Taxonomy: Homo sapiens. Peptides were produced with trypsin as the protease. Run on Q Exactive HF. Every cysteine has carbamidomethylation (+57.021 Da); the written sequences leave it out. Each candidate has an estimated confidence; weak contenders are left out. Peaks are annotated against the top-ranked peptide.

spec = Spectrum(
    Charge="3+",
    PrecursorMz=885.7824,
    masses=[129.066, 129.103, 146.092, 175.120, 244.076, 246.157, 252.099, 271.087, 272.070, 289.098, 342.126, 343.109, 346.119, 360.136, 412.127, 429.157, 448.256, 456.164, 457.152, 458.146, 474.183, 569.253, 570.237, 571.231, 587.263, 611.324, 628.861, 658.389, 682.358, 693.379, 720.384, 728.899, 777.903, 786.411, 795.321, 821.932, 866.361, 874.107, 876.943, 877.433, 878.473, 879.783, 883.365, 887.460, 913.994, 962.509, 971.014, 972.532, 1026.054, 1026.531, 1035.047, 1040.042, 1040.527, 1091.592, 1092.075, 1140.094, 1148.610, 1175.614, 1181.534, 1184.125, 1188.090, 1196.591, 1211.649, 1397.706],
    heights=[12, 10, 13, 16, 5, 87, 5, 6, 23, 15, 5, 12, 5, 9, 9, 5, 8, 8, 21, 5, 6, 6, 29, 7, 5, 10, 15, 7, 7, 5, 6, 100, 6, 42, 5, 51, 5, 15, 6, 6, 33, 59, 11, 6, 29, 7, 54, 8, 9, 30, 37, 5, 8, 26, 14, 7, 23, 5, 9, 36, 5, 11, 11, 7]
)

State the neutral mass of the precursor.
2654.325 Da, which is the difference m/z − 1.00728 multiplied by 3.

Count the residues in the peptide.
It contains 24 residues.

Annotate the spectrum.
175.120: y1 | 246.157: y2 | 628.861: y11(2+) | 693.379: y12(2+) | 728.899: y13(2+) | 786.411: y14(2+) | 821.932: y15(2+) | 878.473: y16(2+) | 913.994: y17(2+) | 971.014: y18(2+) | 1035.047: y19(2+) | 1091.592: y20(2+) | 1148.610: y21(2+) | 1184.125: y22(2+) | 289.098: b2 | 360.136: b3 | 474.183: b4 | 587.263: b5 | 720.384: y13-NH3(2+) | 777.903: y14-NH3(2+) | 962.509: y18-NH3(2+) | 1026.531: y19-NH3(2+) | 1140.094: y21-NH3(2+) | 1175.614: y22-NH3(2+) | 271.087: b2-H2O | 272.070: b2-NH3 | 342.126: b3-H2O | 343.109: b3-NH3 | 456.164: b4-H2O | 457.152: b4-NH3 | 569.253: b5-H2O | 570.237: b5-NH3 | 1181.534: b11-H2O | 1196.591: b22-H2O(2+) | 879.783: prec-H2O(3+) | 346.119: int. CAN

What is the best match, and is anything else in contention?
QCANLQNAIADAEQRGELALKDAR (0.99)

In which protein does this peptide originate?
Keratin, type II cytoskeletal 5 (KRT5, P13647), residues 406 to 429.